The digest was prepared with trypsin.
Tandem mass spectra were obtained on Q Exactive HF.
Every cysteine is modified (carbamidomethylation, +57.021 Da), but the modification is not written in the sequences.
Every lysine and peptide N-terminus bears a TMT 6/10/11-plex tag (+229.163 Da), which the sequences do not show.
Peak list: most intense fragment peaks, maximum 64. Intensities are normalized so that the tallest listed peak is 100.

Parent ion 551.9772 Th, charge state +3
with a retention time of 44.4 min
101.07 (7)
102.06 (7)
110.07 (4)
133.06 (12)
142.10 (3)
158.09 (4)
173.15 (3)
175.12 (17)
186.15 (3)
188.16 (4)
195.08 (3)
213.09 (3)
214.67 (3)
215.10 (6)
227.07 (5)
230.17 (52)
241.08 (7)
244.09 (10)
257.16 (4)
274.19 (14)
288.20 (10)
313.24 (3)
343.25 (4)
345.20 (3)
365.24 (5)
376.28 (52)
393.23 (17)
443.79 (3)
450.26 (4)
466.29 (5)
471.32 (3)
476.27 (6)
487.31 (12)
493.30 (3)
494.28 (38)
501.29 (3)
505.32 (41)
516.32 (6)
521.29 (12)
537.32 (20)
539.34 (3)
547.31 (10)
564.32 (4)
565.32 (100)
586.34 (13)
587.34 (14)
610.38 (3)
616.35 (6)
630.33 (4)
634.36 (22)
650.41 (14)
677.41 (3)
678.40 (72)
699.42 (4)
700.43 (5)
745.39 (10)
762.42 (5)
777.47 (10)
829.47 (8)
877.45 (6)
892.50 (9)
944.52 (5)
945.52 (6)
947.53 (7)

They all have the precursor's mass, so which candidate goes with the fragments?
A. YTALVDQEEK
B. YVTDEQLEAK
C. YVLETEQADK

Choice A (YTALVDQEEK).

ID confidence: 99%
Assigned peaks:
m/z 101.07: immonium Q
m/z 102.06: immonium E
m/z 215.10: internal VD
m/z 230.17: cleaved tag
m/z 244.09: internal DQ
m/z 365.24: a1
m/z 376.28: y1
m/z 393.23: b1
m/z 466.29: a2
m/z 476.27: b2-H2O
m/z 487.31: y2-H2O
m/z 494.28: b2
m/z 505.32: y2
m/z 537.32: a3
m/z 547.31: b3-H2O
m/z 565.32: b3
m/z 616.35: y3-H2O
m/z 634.36: y3
m/z 650.41: a4
m/z 678.40: b4
m/z 745.39: y4-NH3
m/z 762.42: y4
m/z 777.47: b5
m/z 877.45: y5
m/z 892.50: b6